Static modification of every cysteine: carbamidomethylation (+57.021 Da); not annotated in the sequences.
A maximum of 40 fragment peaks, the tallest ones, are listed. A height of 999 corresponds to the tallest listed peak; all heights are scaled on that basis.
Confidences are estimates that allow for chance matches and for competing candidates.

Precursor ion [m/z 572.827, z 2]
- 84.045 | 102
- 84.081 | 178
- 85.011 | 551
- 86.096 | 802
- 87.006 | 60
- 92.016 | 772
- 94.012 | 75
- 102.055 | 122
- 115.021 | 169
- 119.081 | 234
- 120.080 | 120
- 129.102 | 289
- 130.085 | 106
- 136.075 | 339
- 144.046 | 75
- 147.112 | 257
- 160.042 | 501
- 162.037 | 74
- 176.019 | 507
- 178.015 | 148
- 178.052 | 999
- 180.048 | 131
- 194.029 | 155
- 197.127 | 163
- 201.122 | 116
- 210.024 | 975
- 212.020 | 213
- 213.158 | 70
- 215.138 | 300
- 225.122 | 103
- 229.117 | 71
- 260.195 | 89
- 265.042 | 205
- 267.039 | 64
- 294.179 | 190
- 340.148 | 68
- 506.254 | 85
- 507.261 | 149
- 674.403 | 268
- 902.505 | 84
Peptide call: ELDLN[Deamidated]SVLLK, probability 70%
Measured neutral mass: 1143.639 Da
Matched peaks:
- 84.045 | 102 Imm-E-H2O
- 84.081 | 178 Imm-K-NH3
- 85.011 | 551 ?
- 86.096 | 802 Imm-L/I
- 87.006 | 60 ?
- 92.016 | 772 ?
- 94.012 | 75 ?
- 102.055 | 122 a1
- 115.021 | 169 ?
- 119.081 | 234 ?
- 120.080 | 120 ?
- 129.102 | 289 y1-H2O
- 130.085 | 106 y1-NH3
- 136.075 | 339 ?
- 144.046 | 75 ?
- 147.112 | 257 y1
- 160.042 | 501 ?
- 162.037 | 74 ?
- 176.019 | 507 ?
- 178.015 | 148 ?
- 178.052 | 999 ?
- 180.048 | 131 ?
- 194.029 | 155 ?
- 197.127 | 163 ?
- 201.122 | 116 ?
- 210.024 | 975 ?
- 212.020 | 213 ?
- 213.158 | 70 ?
- 215.138 | 300 a2
- 225.122 | 103 b2-H2O
- 229.117 | 71 ?
- 260.195 | 89 y2
- 265.042 | 205 ?
- 267.039 | 64 ?
- 294.179 | 190 ?
- 340.148 | 68 b3-H2O
- 506.254 | 85 ?
- 507.261 | 149 ?
- 674.403 | 268 y6
- 902.505 | 84 y8

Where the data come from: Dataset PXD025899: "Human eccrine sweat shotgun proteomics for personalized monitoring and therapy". In terms of species, the sample is from Homo sapiens. Conditions of this sample: material: eccrine sweat; clinical group: healthy. Enzyme: trypsin. The spectra were recorded on Q Exactive Plus. Fragment peaks have been charge-reduced to 1+ wherever their charge could be determined.